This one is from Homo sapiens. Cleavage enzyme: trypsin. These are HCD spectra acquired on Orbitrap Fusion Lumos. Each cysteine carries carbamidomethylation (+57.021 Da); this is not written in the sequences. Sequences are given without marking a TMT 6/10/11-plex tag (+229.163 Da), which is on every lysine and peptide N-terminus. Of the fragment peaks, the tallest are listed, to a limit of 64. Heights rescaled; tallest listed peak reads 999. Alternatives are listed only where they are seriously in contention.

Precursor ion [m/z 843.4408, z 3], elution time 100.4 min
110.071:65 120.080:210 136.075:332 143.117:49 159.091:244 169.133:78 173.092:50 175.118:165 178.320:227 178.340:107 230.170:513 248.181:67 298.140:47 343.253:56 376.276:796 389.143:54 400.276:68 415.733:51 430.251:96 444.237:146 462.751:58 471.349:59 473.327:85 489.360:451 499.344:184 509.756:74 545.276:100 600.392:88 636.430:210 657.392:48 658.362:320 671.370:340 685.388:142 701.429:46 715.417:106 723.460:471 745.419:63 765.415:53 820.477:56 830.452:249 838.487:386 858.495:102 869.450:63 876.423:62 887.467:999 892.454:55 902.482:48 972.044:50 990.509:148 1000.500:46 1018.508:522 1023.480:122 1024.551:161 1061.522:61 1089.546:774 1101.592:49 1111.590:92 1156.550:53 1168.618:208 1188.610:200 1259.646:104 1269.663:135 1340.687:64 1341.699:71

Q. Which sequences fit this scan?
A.
#1 LGVTDDGMAVATGSWDSFLK, 0.99

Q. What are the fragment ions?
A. 887.467 is b7, 376.276 is y1, 1089.546 is b9, 1018.508 is b8, 230.170 is tag ion, 723.460 is y4, 489.360 is y2, 838.487 is y5, 830.452 is b6, 159.091 is Imm-W, 636.430 is y3, 120.080 is Imm-F, 1168.618 is y8, 1188.610 is b10, 499.344 is b3, 990.509 is a8, 1269.663 is y9, 715.417 is b5, 1259.646 is b11, 1111.590 is y7, 600.392 is b4, 400.276 is b2, 869.450 is b7-H2O, 471.349 is a3, 820.477 is y5-H2O, 343.253 is b1, 389.143 is int(SWD), 173.092 is int(AT), 1000.500 is b8-H2O